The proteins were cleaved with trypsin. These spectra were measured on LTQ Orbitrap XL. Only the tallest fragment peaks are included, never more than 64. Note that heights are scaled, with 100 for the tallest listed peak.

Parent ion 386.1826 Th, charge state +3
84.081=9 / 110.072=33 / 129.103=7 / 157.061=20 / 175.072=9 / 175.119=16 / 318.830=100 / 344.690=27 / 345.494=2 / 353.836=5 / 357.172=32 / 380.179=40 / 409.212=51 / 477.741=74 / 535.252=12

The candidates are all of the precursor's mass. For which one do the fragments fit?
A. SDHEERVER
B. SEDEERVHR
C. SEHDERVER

A, that is, SDHEERVER. b and y ion matches: 5 for A, 2 for B and 3 for C.

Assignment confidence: very high
Peak labels: 110.072 -> immonium H, 175.072 -> a2, 175.119 -> y1, 318.830 -> y7(3+), 344.690 -> y5(2+), 357.172 -> y8(3+), 380.179 -> parent-H2O(3+), 409.212 -> y6(2+), 477.741 -> y7(2+), 535.252 -> y8(2+)